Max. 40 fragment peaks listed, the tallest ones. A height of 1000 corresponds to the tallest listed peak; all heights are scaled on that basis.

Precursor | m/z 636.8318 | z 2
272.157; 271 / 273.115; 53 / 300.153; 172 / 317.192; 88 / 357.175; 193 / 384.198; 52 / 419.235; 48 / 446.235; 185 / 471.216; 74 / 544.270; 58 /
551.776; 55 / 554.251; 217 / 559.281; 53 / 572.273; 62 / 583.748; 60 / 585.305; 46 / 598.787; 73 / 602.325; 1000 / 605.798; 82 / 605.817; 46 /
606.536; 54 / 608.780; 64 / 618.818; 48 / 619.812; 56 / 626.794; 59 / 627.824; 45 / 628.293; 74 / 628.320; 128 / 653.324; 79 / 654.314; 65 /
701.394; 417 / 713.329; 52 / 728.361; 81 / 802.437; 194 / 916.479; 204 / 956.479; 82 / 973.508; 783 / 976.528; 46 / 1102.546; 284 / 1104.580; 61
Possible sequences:
  [Carbamidomethyl]-LEGNTVGVEAAR: 85%
Modified residues: carbamidomethylation on the N-terminus
Elemental formula: C52H89N17O20
Theoretical neutral mass: 1271.6470 Da
Bond coverage: 9 of 11
Species: Homo sapiens
Neutral mass: 1271.649 Da
Order not shown by the fragments: A10-R12
Assignments:
272.157; 271 "a2" / 273.115; 53 "?" / 300.153; 172 "b2" / 317.192; 88 "y3" / 357.175; 193 "b3" / 384.198; 52 "?" / 419.235; 48 "?" / 446.235; 185 "y4" / 471.216; 74 "b4" / 544.270; 58 "a5" /
551.776; 55 "y11^2" / 554.251; 217 "b5-H2O" / 559.281; 53 "?" / 572.273; 62 "b5" / 583.748; 60 "?" / 585.305; 46 "y6-NH3" / 598.787; 73 "?" / 602.325; 1000 "y6" / 605.798; 82 "?" / 605.817; 46 "?" /
606.536; 54 "?" / 608.780; 64 "?" / 618.818; 48 "?" / 619.812; 56 "?" / 626.794; 59 "?" / 627.824; 45 "prec-H2O^2" / 628.293; 74 "?" / 628.320; 128 "prec-NH3^2" / 653.324; 79 "b6-H2O" / 654.314; 65 "b6-NH3" /
701.394; 417 "y7" / 713.329; 52 "?" / 728.361; 81 "b7" / 802.437; 194 "y8" / 916.479; 204 "y9" / 956.479; 82 "b9" / 973.508; 783 "y10" / 976.528; 46 "?" / 1102.546; 284 "y11" / 1104.580; 61 "?"

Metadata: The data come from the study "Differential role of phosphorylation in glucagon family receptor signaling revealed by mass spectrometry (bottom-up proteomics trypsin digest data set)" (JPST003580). The sample analysed here came from Homo sapiens. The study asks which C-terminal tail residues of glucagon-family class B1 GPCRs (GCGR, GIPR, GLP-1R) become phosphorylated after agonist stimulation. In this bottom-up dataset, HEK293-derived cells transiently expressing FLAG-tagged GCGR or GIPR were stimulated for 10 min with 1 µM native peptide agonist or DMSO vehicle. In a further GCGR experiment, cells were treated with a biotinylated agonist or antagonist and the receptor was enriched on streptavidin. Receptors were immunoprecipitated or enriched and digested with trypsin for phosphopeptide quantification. Sample details: strain: FreeStyle 293-F; material: cells; treatment: biotinylated GCGR antagonist; dose: 1 µM; time: 10 min. The enzyme used for digestion was trypsin.